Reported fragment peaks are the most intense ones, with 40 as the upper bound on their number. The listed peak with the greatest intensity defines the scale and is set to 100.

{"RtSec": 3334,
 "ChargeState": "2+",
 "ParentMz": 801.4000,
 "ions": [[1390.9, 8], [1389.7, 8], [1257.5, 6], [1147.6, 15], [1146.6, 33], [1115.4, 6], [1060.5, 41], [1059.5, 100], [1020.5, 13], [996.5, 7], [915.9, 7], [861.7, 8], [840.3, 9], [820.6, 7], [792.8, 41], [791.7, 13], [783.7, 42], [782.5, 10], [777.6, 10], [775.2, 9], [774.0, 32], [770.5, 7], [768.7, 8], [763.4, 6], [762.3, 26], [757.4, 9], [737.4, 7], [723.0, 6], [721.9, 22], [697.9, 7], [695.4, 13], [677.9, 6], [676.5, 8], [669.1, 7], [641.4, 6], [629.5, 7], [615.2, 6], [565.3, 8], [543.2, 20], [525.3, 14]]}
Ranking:
1. VLDQSPTVM[+15.9949]FSSFK (confidence 0.90)
Modified residues: oxidation on M9
Elemental formula: C72H112N16O23S
Monoisotopic mass: 1600.7807 Da
Intensity explained: 57%
From protein: Protein PRR14L (PRR14L, Q5THK1)
Location: 941-954
Organism: Homo sapiens
Peaks accounted for: 615.2 is y5, 762.3 is y6, 861.7 is y7, 1059.5 is y9, 1146.6 is y10, 1389.7 is y12, 695.4 is y12^2, 543.2 is b5, 840.3 is b8, 1257.5 is y11-NH3, 525.3 is b5-H2O, 792.8 is precursor-H2O^2, 763.4 is y6+i, 1060.5 is y9+i, 1147.6 is y10+i, 1390.9 is y12+i

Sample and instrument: Derived from Homo sapiens. Digested with trypsin. MS instrument: LTQ Orbitrap Velos | fragmentation: CID. MS2 resolution: low (0.5 m/z tolerance).